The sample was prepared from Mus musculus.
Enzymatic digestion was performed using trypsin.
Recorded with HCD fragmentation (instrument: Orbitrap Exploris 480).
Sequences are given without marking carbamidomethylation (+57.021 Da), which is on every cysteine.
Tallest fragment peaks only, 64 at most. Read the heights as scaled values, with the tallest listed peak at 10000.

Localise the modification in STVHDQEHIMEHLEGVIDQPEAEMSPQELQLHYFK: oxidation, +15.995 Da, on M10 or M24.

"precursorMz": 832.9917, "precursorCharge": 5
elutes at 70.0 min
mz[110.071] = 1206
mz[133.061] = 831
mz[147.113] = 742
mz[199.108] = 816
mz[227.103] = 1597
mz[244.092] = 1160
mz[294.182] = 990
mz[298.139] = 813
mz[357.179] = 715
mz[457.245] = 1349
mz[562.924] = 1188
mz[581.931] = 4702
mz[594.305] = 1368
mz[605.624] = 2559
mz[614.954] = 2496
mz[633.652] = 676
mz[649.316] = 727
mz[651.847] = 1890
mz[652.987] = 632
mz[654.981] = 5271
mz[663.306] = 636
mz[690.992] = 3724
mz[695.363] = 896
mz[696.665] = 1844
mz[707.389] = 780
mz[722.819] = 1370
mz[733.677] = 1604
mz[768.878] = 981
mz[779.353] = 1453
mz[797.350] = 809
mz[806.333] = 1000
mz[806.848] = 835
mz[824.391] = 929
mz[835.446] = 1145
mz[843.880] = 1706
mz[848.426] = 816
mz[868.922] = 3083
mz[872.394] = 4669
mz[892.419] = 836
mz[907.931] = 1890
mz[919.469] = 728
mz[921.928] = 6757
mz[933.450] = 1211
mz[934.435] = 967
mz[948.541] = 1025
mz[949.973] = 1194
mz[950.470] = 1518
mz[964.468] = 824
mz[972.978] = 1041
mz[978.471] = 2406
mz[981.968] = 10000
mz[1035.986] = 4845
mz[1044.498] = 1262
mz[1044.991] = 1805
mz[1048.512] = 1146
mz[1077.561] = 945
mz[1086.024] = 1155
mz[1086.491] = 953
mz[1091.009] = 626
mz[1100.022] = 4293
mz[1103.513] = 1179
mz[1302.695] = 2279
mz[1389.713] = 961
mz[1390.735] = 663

Evidence: y16^3 at 654.981, b16^2 at 921.928 and y16^2 at 981.968. Fits M24. Does not fit M10. M24 carries the modification: STVHDQEHIMEHLEGVIDQPEAEM[Oxidation]SPQELQLHYFK.

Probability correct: 99%
Interpreted peaks: immonium H at 110.071; y1 at 147.113; PE-CO internal at 199.108; PE internal at 227.103; DQ internal at 244.092; y2 at 294.182; PEA internal at 298.139; IDQ internal at 357.179; y3 at 457.245; b14^3 at 562.924; b15^3 at 581.931; y4 at 594.305; b16^3 at 614.954; y10^2 at 651.847; y16^3 at 654.981; b18^3 at 690.992; y11^2 at 695.363; y5 at 707.389; b12^2 at 722.819; b19^3 at 733.677; y12^2 at 768.878; b7 at 797.350; y13-H2O^2 at 824.391; y6 at 835.446; b14^2 at 843.880; y14^2 at 868.922; b15^2 at 872.394; b16^2 at 921.928; y15^2 at 933.450; y7 at 948.541; y16-CH4SO^2 at 949.973; y16-CH4SO^2 M+1 at 950.470; b17^2 at 978.471; y16^2 at 981.968; b18^2 at 1035.986; b19-H2O^2 at 1091.009; b19^2 at 1100.022; y18^2 at 1103.513; y10 at 1302.695; y11 at 1389.713